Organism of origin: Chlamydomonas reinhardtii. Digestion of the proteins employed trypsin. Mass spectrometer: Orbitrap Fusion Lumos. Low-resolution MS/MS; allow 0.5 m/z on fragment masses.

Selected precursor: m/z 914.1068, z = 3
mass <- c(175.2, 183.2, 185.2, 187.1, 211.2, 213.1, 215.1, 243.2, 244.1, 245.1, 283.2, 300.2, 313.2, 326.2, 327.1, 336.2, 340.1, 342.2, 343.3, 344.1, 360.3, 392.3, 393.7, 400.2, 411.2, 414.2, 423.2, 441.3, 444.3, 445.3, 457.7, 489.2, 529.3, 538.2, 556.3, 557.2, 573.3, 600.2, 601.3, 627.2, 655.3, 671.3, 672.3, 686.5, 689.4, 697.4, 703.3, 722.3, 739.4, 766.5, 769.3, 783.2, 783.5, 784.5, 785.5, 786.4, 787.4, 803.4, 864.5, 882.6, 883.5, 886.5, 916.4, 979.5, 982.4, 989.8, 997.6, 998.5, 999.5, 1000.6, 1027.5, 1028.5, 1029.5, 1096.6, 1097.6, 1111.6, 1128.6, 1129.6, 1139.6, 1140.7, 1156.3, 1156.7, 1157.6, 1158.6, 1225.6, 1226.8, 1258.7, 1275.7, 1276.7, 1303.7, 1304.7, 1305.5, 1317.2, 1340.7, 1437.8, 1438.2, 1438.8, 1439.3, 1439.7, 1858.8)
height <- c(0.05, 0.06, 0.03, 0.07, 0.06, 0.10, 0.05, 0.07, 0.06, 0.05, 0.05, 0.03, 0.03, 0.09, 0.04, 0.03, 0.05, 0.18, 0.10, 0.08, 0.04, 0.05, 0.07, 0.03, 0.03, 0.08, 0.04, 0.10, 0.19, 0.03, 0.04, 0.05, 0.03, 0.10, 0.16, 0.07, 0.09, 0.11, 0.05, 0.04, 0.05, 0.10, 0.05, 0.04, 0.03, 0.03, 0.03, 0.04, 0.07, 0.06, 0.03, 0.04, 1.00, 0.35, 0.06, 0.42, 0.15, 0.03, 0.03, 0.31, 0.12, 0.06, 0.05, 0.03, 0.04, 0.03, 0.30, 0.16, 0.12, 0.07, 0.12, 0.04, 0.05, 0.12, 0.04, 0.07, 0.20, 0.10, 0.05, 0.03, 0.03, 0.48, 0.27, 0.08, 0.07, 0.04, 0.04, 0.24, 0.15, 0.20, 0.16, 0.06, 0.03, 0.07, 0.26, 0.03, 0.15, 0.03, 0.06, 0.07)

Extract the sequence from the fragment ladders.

The precursor at m/z 914.1068 with charge 3+ has a neutral mass of 2739.299 Da.

The y series goes from the C-terminus, and its starting value is water plus a proton (19.018):
y1 175.2: +156.2 = R
y3 343.3: +168.1 = a mass that would fit A + P
y4 444.3: +101.0 = T
y5 573.3: +129.0 = E
y6 686.5: +113.2 = L/I
y7 783.5: +97.0 = P
y8 882.6: +99.1 = V
y9 997.6: +115.0 = D
y10 1096.6: +99.0 = V
y11 1225.6: +129.0 = E
y12 1340.7: +115.1 = D
y13 1437.8: +97.1 = P
How far from the last y ion to MH+? 1302.5 = an unassigned stretch

b ladder from the N-terminus, baseline proton = 1.007:
b? 414.2: +413.2 = an unassigned stretch
b? 600.2: +186.0 = a mass that would fit W, or A + D, or E + G, or S + V
b? 671.3: +71.1 = A
b? 786.4: +115.1 = D
b? 1027.5: +241.1 = a mass that would fit K/Q + L/I
b? 1156.7: +129.2 = E
b? 1303.7: +147.0 = F
b? 1858.8: +555.1 = an unassigned stretch

So far the sequence reads [413.2][186.0]AD[241.1]EFPDEVDVPLET[168.1]R, with masses in place of the unread parts. Any L could be I.

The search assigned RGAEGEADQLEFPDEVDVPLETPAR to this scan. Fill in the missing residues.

413.2: RGAE, 413.202 by calculation
186.0: GE, 186.064 by calculation
241.1: QL, 241.143 by calculation
168.1: PA, 168.090 by calculation
The peptide's calculated mass is 2739.299 Da.

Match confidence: confident
What each peak is: y7 783.5, b11 1156.7, b8 786.4, y7 iso1 784.5, y8 882.6, y9 997.6, b11 iso1 1157.6, y13 1437.8, a11 1128.6, b12 1303.7, y4 444.3, b12 iso1 1304.7, y9 iso1 998.5, y5-NH3 556.3, b8 iso1 787.4, y8 iso1 883.5, y10 1096.6, b10 1027.5, b6 600.2, y3 343.3, b7 671.3, y3-NH3 326.2, y5 573.3, b4 414.2, b17 1858.8, y5-NH3 iso1 557.2, y12 1340.7, y11 1225.6, a9 886.5, y7-NH3 766.5, y1 175.2, y7(2+) 392.3, b7 iso1 672.3, b11-NH3 1139.6, b6 iso1 601.3, b9(2+) 457.7, y6 686.5, y10 iso1 1097.6, b10 iso1 1028.5, y11 iso1 1226.8, b8-NH3 769.3, y8-H2O 864.5, y4 iso1 445.3, b11-NH3 iso1 1140.7, b7(2+) 336.2